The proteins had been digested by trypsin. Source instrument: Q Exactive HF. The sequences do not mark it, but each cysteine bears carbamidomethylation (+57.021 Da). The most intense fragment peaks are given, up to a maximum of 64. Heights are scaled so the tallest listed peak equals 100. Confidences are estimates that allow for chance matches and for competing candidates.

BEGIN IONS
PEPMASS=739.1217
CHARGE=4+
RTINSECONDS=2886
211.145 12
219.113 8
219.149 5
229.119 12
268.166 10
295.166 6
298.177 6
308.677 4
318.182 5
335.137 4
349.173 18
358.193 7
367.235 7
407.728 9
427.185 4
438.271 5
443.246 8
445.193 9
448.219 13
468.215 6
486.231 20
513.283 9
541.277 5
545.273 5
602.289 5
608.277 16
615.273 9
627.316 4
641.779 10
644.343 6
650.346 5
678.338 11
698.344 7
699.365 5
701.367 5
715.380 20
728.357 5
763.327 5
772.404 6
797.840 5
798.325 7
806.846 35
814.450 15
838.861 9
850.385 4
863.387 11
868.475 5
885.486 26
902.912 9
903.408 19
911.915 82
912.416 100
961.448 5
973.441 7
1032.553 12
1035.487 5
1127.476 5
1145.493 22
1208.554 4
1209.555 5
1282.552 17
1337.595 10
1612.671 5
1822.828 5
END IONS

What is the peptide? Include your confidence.
IGYNPVAVAFVPISGWHGDNMLEHSDK
Probability: 99%
Lower-ranked matches: nothing close

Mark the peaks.
912.416 y16²⁺ isotope, 911.915 y16²⁺, 806.846 y14²⁺, 885.486 b9, 1145.493 y10, 486.231 y4, 715.380 b7, 903.408 y16-NH3²⁺, 349.173 y3, 1282.552 y11, 608.277 y16³⁺, 814.450 b8, 448.219 b4, 211.145 PI internal, 1032.553 b10, 678.338 PISGWH internal, 863.387 y15²⁺, 641.779 y11²⁺, 268.166 PVA internal, 902.912 y16-H2O²⁺, 615.273 y5, 219.113 AF internal, 367.235 PVAV internal, 973.441 y8, 798.325 y14-NH3²⁺, 298.177 PIS internal, 644.343 b6, 763.327 y13²⁺, 1822.828 y16, 1127.476 y10-H2O, 1612.671 y14, 961.448 y17²⁺, 541.277 PISGW internal, 545.273 b5, 728.357 y6, 797.840 y14-H2O²⁺, 438.271 PVAVA internal, 318.182 VAF internal, 335.137 GYN internal, 627.316 b6-NH3

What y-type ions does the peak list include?
y3, y4, y5, y6, y8, y10, y11, y13, y14, y15, y16 and y17.